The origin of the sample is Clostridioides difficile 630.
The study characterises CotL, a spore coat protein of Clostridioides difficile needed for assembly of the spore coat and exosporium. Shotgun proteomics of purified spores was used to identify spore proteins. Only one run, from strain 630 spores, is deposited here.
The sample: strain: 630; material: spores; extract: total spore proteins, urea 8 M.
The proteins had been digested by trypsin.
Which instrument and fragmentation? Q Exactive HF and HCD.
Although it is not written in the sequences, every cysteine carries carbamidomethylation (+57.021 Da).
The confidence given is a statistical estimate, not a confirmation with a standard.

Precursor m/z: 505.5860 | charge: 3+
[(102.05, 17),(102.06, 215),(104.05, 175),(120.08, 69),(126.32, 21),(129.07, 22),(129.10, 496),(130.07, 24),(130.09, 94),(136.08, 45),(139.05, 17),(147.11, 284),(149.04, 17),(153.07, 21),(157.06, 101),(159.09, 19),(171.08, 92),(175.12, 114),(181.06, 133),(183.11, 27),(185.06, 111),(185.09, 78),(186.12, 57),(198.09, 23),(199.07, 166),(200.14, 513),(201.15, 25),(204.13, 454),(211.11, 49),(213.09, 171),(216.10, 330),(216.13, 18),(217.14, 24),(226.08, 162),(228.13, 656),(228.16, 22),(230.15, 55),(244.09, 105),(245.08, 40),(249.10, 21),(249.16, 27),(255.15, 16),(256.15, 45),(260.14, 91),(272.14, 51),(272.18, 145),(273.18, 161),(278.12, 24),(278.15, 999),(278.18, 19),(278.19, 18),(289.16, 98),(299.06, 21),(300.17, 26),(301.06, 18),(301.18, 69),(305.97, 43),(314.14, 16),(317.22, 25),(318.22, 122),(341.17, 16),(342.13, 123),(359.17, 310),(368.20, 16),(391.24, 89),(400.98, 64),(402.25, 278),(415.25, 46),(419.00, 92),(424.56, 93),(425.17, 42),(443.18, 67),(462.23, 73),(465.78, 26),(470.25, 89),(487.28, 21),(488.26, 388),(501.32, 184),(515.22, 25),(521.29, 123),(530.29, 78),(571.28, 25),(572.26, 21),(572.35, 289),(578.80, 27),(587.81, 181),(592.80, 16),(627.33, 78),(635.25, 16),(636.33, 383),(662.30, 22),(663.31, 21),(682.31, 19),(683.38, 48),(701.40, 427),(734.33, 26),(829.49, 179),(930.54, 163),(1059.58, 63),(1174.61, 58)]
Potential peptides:
* NEPDETKEAVINR (confident)
Molecular formula: C62H103N19O25; Calculated monoisotopic mass: 1513.7372 Da; Mass error: -0.7 ppm; Share of listed intensity explained: 35%; Bonds covered: 11 of 12; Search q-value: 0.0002; Protein match: Electron transfer flavoprotein subunit alpha (etfA3, Q18AQ5); Location: 167-179
Peak identities: immonium E 102.06, y1 175.12, a2 216.10, b2-18 226.08, b2 244.09, y2-17 272.14, y2 289.16, int EPD 342.13, y3 402.25, y7^2 415.25, y11^3 424.56, int PDET 443.18, y8^2 465.78, y4 501.32, y9-18^2 521.29, y9^2 530.29, int PDETK 571.28, y5 572.35, y10-18^2 578.80, y10^2 587.81, y11-18^2 627.33, y11^2 636.33, y6-18 683.38, y6 701.40, y7 829.49, y8 930.54, y9 1059.58, y10 1174.61